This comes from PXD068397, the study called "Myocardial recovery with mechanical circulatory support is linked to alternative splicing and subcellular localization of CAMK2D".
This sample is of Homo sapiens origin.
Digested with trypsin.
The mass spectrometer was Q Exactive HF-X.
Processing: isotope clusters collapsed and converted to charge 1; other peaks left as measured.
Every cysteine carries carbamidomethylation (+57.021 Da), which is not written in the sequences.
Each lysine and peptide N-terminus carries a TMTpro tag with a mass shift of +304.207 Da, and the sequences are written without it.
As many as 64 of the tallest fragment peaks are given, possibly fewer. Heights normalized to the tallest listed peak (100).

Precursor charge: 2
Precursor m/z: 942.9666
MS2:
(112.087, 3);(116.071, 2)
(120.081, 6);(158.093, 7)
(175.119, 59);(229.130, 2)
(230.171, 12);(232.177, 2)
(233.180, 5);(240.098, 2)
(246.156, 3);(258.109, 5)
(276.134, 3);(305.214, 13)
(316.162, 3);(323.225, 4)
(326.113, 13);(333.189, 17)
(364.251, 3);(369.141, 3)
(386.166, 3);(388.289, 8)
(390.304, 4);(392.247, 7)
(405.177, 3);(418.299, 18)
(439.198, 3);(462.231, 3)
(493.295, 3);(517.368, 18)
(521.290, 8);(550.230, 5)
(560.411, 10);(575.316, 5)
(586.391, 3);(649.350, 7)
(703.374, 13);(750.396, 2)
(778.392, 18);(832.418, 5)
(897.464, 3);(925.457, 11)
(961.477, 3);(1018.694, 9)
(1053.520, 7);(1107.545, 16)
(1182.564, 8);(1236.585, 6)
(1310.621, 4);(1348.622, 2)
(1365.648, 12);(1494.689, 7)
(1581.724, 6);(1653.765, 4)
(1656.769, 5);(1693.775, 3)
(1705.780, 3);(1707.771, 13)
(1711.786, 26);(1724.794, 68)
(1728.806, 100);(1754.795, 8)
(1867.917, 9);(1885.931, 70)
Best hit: SEQEFQEQLESAR
Probability correct: 0.99
Matched intensity: 34%; Observed mass: 1883.919 Da
Assignments: 175.119 (y1) | 246.156 (y2) | 333.189 (y3) | 462.231 (y4) | 575.316 (y5) | 703.374 (y6) | 832.418 (y7) | 1107.545 (y9) | 1236.585 (y10) | 392.247 (b1) | 521.290 (b2) | 649.350 (b3) | 778.392 (b4) | 925.457 (b5) | 1053.520 (b6) | 1182.564 (b7) | 1310.621 (b8) | 158.093 (y1-NH3) | 229.130 (y2-NH3) | 316.162 (y3-NH3) | 364.251 (a1) | 493.295 (a2) | 750.396 (a4) | 897.464 (a5) | 386.166 (int QEQ) | 405.177 (int QEF) | 112.087 (Imm-R-NH3) | 120.081 (Imm-F) | 305.214 (intact tag)